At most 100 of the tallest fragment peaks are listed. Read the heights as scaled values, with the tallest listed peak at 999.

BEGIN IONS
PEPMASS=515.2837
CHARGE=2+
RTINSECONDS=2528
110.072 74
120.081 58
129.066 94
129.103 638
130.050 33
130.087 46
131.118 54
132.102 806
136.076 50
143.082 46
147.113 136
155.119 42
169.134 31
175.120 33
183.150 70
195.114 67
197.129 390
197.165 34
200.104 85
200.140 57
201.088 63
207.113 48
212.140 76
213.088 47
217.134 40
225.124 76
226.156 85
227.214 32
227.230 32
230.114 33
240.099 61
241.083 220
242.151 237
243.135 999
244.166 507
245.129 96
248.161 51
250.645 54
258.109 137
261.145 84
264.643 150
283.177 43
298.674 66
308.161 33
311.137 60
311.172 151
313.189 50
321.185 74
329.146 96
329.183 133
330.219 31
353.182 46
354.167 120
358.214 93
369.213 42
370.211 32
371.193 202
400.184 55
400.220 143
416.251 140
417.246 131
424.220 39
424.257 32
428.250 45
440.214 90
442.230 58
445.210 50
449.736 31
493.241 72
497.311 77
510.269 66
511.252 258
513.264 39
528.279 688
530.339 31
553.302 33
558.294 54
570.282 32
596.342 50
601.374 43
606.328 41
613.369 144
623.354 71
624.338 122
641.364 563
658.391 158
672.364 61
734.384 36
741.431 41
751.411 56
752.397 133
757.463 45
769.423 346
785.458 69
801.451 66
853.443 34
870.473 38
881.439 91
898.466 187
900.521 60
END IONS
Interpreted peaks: y1 = 132.102, y2 = 261.145, b2 = 200.140, b3 = 329.183, b4 = 400.220, b5 = 528.279, b5^2+ = 264.643, b6 = 641.364, b6^2+ = 321.185, b7 = 769.423, b8 = 898.466, b8^2+ = 449.736, y2-18 = 243.135, y3-18 = 371.193, b3-18 = 311.172, b5-18 = 510.269, b5-17 = 511.252, b6-18 = 623.354, b6-17 = 624.338, b7-18 = 751.411, b7-17 = 752.397, b8-17 = 881.439, a6 = 613.369, a7 = 741.431, a8 = 870.473, internal AQ = 200.104, internal AE = 201.088, internal QE-28 = 230.114, internal QE-18 = 240.099, internal QL = 242.151, internal QE = 258.109, internal EAQ-18 = 311.137, internal AQL = 313.189, internal EAQ = 329.146, internal QLQ = 370.211, internal AEAQ = 400.184, internal EAQL = 442.230
Top candidate: KAEAQLQEL
Estimated confidence: confident
PTMs: none
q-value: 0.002
Protein: Myosin-9 isoform X1 (myh9b, A0AC58J082)
Protein positions: 1252-1260
Taxon: Danio rerio
Stretches of unproven order: K1-A2

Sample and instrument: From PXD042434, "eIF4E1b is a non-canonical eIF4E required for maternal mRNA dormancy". Organism of origin: Danio rerio. Anti-GFP agarose immunoprecipitation from oocyte or embryo lysates, on-bead tryptic digestion; nanoLC (PepMap C18, 120 min gradient) on Orbitrap Exploris 480 or Orbitrap Eclipse with FAIMS, data-dependent acquisition. For digestion, trypsin was used. How were the ions fragmented? By HCD.